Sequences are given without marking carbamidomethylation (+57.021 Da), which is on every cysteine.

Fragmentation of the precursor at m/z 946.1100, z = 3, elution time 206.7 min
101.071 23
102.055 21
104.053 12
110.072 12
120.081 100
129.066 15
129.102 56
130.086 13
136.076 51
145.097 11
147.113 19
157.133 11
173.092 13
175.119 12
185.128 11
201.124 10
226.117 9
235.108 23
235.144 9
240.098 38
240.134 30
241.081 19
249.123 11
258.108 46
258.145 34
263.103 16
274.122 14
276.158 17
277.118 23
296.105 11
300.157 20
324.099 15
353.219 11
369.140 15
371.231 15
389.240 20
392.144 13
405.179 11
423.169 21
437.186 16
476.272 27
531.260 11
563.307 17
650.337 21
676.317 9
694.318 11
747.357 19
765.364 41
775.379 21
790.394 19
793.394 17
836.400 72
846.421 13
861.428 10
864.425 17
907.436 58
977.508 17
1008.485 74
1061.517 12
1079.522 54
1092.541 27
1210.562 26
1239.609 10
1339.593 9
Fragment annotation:
147.113 → y1 +K
276.158 → y2 +E
389.240 → y3 +L
476.272 → y4 +S
563.307 → y5 +S
650.337 → y6 +S
258.145 → b2 +EK
371.231 → b3 +L
531.260 → b4 +C
694.318 → b5 +Y
793.394 → b6 +V
864.425 → b7 +A
977.508 → b8 +L
1092.541 → b9 +D
1239.609 → b10 +F
129.102 → y1-18
130.086 → y1-17
790.394 → y8-18
240.134 → b2-18
353.219 → b3-18
676.317 → b5-18
775.379 → b6-18
846.421 → b7-18
102.055 → a1
300.157 → int(ALD)
392.144 → int(DFE)
423.169 → int(CYV)
437.186 → int(LCY)
104.053 → imm M
120.081 → imm F
136.076 → imm Y
Candidate peptides:
#1 EKLCYVALDFEQ[Deamidated]EMATVASSSSLEK, likely
#2 EKLCYVALDFEQEMATVASSSSLEK with an M+1 precursor, unlikely
Protein: POTE ankyrin domain family member F (POTEF, A5A3E0)
Residues: 914-938

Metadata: Species sampled: Homo sapiens. Sample conditions: material: peripheral blood mononuclear cells; treatment: inflammatory stimulation; extract: nuclear proteins; method: Q Exactive LC-MS/MS. The sample was digested using trypsin. Fragmented by HCD.